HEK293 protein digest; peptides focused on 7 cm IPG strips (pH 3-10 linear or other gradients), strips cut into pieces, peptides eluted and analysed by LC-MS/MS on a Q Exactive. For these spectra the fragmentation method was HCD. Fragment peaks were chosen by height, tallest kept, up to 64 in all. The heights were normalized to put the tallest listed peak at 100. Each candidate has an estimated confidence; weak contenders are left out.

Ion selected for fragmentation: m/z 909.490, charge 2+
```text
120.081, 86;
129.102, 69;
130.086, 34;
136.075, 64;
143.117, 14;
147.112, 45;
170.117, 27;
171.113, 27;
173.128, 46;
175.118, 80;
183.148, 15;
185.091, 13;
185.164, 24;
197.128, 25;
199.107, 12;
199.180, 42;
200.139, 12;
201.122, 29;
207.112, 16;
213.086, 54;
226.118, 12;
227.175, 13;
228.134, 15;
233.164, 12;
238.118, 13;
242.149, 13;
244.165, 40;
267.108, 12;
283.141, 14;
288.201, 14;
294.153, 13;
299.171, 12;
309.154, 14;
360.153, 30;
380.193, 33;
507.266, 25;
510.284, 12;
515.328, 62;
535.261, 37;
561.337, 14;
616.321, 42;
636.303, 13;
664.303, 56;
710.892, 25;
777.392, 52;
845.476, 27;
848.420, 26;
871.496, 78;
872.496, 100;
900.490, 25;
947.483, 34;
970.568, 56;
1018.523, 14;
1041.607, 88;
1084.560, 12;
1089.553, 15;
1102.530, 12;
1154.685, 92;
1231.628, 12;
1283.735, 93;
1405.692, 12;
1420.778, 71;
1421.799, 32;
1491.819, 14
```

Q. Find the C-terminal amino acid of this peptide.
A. Arginine (R)

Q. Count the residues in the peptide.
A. Its length is 18 residues.

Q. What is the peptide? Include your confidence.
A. AGPTAHELAVAAVDLLNR
Confidence: 0.99
Lower-ranked matches: nothing close

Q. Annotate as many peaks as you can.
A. 143.117 (internal AV-CO) | 171.113 (internal AV) | 175.118 (y1) | 199.107 (internal PT) | 199.180 (internal LL-CO) | 200.139 (internal LN-CO) | 226.118 (b3) | 227.175 (internal LL) | 228.134 (internal LN) | 242.149 (internal AVA) | 267.108 (internal HE) | 309.154 (b4-H2O) | 380.193 (b5-H2O) | 507.266 (a6) | 515.328 (y4) | 535.261 (b6) | 636.303 (a7) | 664.303 (b7) | 710.892 (y13++) | 777.392 (b8) | 845.476 (y16++) | 848.420 (b9) | 871.496 (y8) | 900.490 (parent-H2O++) | 947.483 (b10) | 970.568 (y9) | 1018.523 (b11) | 1041.607 (y10) | 1089.553 (b12) | 1154.685 (y11) | 1283.735 (y12) | 1420.778 (y13) | 1491.819 (y14)

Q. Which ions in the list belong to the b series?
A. b3, b6, b7, b8, b9, b10, b11 and b12.

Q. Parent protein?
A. Transforming growth factor-beta receptor-associated protein 1 (TGFBRAP1, Q8WUH2), residues 726 to 743.

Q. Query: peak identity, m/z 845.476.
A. Identity of m/z 845.476: y16++ - the last 16 residues (PTAHELAVAAVDLLNR), charge 2+.